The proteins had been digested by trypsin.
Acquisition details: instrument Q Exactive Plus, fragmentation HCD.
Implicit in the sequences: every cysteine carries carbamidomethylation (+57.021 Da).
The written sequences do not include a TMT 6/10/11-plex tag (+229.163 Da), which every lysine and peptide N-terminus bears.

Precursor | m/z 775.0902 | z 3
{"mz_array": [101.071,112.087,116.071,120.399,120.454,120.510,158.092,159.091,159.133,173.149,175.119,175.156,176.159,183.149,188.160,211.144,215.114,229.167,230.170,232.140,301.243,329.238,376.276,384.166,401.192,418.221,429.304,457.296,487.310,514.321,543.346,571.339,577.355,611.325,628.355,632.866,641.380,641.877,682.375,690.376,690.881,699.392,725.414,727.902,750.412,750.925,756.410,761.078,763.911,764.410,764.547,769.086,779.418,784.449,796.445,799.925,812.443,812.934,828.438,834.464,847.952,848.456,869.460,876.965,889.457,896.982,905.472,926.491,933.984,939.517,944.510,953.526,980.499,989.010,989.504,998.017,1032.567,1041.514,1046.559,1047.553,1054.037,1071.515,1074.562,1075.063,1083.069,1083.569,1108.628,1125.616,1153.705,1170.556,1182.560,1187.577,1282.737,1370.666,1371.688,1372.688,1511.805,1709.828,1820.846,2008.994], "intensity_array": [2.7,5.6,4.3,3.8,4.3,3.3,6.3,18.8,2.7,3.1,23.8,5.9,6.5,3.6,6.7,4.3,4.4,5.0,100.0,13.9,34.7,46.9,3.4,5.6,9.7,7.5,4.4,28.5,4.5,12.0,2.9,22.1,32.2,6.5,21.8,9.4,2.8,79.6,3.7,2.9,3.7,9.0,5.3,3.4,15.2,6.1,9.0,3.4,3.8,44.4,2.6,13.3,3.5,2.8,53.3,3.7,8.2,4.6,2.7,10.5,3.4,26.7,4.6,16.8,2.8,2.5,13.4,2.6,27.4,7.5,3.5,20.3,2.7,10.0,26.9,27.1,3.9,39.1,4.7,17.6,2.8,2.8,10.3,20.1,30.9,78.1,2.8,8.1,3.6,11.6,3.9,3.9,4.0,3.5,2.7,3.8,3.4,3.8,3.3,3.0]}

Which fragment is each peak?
{"y1": 175.119, "y2": 232.140, "y3": 418.221, "y5": 628.355, "y6": 699.392, "y7": 796.445, "y8": 1153.705, "y8++": 577.355, "y9": 1282.737, "y9++": 641.877, "y11++": 727.902, "y12": 1511.805, "y12++": 756.410, "y13++": 799.925, "y14++": 828.438, "y15++": 876.965, "y16++": 905.472, "y17++": 933.984, "y18++": 998.017, "b1": 329.238, "b2": 457.296, "b3": 514.321, "b4": 571.339, "b6": 725.414, "b7": 812.443, "b8": 869.460, "b9": 926.491, "b10": 1041.514, "b11": 1170.556, "b12++": 764.410, "b13++": 812.934, "b14++": 848.456, "b15++": 896.982, "b16++": 953.526, "b17++": 1046.559, "y1-NH3": 158.092, "y2-NH3": 215.114, "y3-NH3": 401.192, "y5-NH3": 611.325, "y7-NH3": 779.418, "y9-H2O++": 632.866, "y10-NH3++": 690.881, "y18-H2O++": 989.010, "y18-NH3++": 989.504, "b16-H2O++": 944.510, "a1": 301.243, "a2": 429.304, "a4": 543.346, "a7": 784.449, "p-H2O+++": 769.086, "internal PL-CO": 183.149, "internal PL": 211.144, "internal EK": 487.310, "imm(Q)": 101.071, "imm(R-NH3)": 112.087, "imm(W)": 159.091, "tag ion": 230.170}

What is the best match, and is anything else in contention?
{"VQGGPGSGGDEKPAPLWGR": "99%"}

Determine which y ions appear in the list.
y1, y2, y3, y5, y6, y7, y8, y9, y11, y12, y13, y14, y15, y16, y17 and y18.

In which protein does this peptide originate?
26S proteasome non-ATPase regulatory subunit 2 (PSMD2, A0A8V0YQY8), residues 12 to 30 (other genes whose proteins hold it: 2).

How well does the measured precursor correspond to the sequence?
Error +0.1 ppm vs. calculated m/z 775.0902.

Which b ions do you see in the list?
b1, b2, b3, b4, b6, b7, b8, b9, b10, b11, b12, b13, b14, b15, b16 and b17.